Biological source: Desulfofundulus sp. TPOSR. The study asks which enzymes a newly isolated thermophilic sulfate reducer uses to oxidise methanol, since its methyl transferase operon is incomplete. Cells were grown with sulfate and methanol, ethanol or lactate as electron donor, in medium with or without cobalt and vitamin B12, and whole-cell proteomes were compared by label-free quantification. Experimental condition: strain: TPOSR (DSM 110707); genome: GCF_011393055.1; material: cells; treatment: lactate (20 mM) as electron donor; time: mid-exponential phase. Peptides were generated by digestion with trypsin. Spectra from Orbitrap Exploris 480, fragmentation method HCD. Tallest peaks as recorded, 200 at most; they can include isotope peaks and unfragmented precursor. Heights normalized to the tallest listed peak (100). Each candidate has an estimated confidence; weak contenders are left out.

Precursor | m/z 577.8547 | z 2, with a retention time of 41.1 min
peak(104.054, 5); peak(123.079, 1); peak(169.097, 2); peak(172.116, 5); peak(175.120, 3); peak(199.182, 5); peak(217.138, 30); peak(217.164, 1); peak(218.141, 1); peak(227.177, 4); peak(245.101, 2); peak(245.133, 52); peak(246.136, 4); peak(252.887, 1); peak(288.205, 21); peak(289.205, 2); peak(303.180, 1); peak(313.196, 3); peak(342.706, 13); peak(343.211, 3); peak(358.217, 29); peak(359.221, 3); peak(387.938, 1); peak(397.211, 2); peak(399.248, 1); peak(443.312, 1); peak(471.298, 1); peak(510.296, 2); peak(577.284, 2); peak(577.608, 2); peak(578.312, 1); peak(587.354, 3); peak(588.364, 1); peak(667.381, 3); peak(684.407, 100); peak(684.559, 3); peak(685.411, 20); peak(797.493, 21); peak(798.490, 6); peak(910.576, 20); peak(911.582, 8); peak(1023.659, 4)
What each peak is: 175.120 y1 +R; 288.205 y2 +L; 587.354 y5 +AID; 684.407 y6 +P; 342.706 y6++; 797.493 y7 +I; 399.248 y7++; 910.576 y8 +I; 1023.659 y9 +L; 245.133 b2 +ML; 358.217 b3 +I; 471.298 b4 +I; 667.381 y6-NH3; 217.138 a2; 169.097 internal-PA; 199.182 internal-LI-CO; 227.177 internal-LI; 397.211 internal-PAID; 510.296 internal-PAIDL; 104.054 immonium M; 218.141 a2 13C; 246.136 b2 13C; 289.205 y2 13C; 343.211 y6++ 13C; 359.221 b3 13C; 685.411 y6 13C; 798.490 y7 13C; 911.582 y8 13C
Rank 1: MLIIPAIDLR
Est. probability: 99%
Mods: none | Chemical formula: C53H95N13O13S | Theoretical neutral mass: 1153.6893 Da | Mass error: +4.8 ppm | Cleavages seen: 7 of 9 | Precursor neutral mass: 1153.695 Da